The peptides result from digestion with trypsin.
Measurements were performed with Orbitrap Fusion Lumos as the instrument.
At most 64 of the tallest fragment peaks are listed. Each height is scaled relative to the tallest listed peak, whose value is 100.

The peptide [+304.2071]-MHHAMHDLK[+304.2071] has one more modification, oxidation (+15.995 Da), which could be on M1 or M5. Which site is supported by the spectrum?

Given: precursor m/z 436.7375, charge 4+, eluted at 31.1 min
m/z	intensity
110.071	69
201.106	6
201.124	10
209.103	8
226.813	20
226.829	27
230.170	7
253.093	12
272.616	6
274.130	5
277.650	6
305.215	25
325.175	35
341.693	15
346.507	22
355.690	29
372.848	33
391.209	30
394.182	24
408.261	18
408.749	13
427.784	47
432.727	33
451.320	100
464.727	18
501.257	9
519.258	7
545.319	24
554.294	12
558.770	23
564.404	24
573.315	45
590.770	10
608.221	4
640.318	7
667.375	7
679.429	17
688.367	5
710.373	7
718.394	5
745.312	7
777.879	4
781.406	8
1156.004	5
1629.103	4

A fit to b3 2+ at 355.690, b4 2+ at 391.209 and b2 at 573.315 is obtained with M5 and not with M1. Modified at M5: [+304.2071]-MHHAM[+15.9949]HDLK[+304.2071].

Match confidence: 99%
Peaks accounted for: 451.320 [y1], 110.071 [Imm-H], 573.315 [b2], 391.209 [b4 2+], 355.690 [b3 2+], 305.215 [cleaved tag], 564.404 [y2], 545.319 [a2], 394.182 [b7 3+], 408.261 [a1], 464.727 [b5 2+], 679.429 [y3], 408.749 [y4 2+], 253.093 [internal-HD], 590.770 [b7 2+], 209.103 [internal-HA], 781.406 [b4], 710.373 [b3]